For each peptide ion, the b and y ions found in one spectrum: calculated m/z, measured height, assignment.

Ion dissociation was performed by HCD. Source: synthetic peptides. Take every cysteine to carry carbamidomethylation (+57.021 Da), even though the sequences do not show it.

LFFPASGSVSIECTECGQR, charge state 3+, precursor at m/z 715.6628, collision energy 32
#1 175.119  689 y1+
#2 260.618  19 y4++
#3 261.160  999 b2+
#4 303.178  58 y2+
#5 360.199  255 y3+
#6 408.228  145 b3+
#7 505.281  63 b4+
#8 520.230  329 y4+
#9 576.318  31 b5+
#10 649.272  375 y5+
#11 663.350  212 b6+
#12 750.320  414 y6+
#13 807.404  43 b8+
#14 906.472  13 b9+
#15 910.351  660 y7+
#16 942.914  150 y17++
#17 993.504  116 b10+
#18 1039.393  373 y8+
#19 1152.477  143 y9+
#20 1235.631  21 b12+
#21 1239.509  145 y10+
#22 1338.578  9 y11+
#23 1395.661  10 b13+
#24 1640.700  28 y15+

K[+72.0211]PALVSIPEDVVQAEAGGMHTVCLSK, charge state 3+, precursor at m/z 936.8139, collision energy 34
#1 147.113  152 y1+
#2 234.145  254 y2+
#3 298.176  310 b2+
#4 347.229  112 y3+
#5 369.213  999 b3+
#6 482.297  497 b4+
#7 545.263  24 y10++
#8 561.806  54 b10++
#9 581.366  561 b5+
#10 611.340  129 b11++
#11 660.874  27 b12++
#12 668.398  170 b6+
#13 760.422  44 b14++
#14 781.482  677 b7+
#15 843.919  50 y16++
#16 1007.577  35 b9+
#17 1032.496  78 y9+
#18 1089.518  174 y10+
#19 1122.604  548 b10+
#20 1221.672  234 b11+
#21 1320.741  75 b12+

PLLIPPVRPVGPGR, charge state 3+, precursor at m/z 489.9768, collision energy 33
#1 175.119  143 y1+
#2 211.144  332 b2+
#3 324.228  212 b3+
#4 437.312  16 b4+
#5 467.783  52 y9++
#6 516.309  999 y10++
#7 572.851  228 y11++
#8 582.336  56 y6+
#9 629.393  501 y12++
#10 685.935  238 y13++
#11 934.558  13 y9+
#12 1031.611  21 y10+

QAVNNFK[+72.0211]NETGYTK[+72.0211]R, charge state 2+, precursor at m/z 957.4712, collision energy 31
#1 175.119  451 y1+
#2 200.103  783 b2+
#3 299.171  515 b3+
#4 375.235  229 y2+
#5 413.214  134 b4+
#6 476.283  467 y3+
#7 527.257  38 b5+
#8 639.346  231 y4+
#9 674.326  74 b6+
#10 694.346  20 y10++
#11 696.367  744 y5+
#12 719.833  10 b12++
#13 797.415  672 y6+
#14 808.389  30 y12++
#15 857.923  10 y13++
#16 870.415  13 b14++
#17 874.442  5 b7+
#18 926.458  505 y7+
#19 988.485  20 b8+
#20 1040.501  999 y8+
#21 1117.527  5 b9+
#22 1240.617  936 y9+
#23 1387.685  327 y10+
#24 1501.728  171 y11+
#25 1615.771  360 y12+
#26 1714.839  90 y13+

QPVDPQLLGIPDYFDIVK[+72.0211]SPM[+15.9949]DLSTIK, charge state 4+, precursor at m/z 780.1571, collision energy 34
#1 147.113  310 y1+
#2 226.119  431 b2+
#3 260.197  170 y2+
#4 325.187  334 b3+
#5 891.493  112 b8+
#6 893.471  999 y23+++
#7 920.476  102 y8+
#8 980.485  129 y16++
#9 1148.099  420 b20++

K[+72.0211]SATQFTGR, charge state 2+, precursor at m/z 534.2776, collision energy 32
#1 175.119  130 y1+
#2 232.140  155 y2+
#3 288.155  311 b2+
#4 333.188  210 y3+
#5 359.193  299 b3+
#6 390.704  8 y7++
#7 418.711  2 b7++
#8 447.222  20 b8++
#9 460.240  70 b4+
#10 480.257  314 y4+
#11 588.299  29 b5+
#12 608.315  264 y5+
#13 709.363  510 y6+
#14 735.367  8 b6+
#15 780.400  999 y7+
#16 836.415  5 b7+
#17 867.432  939 y8+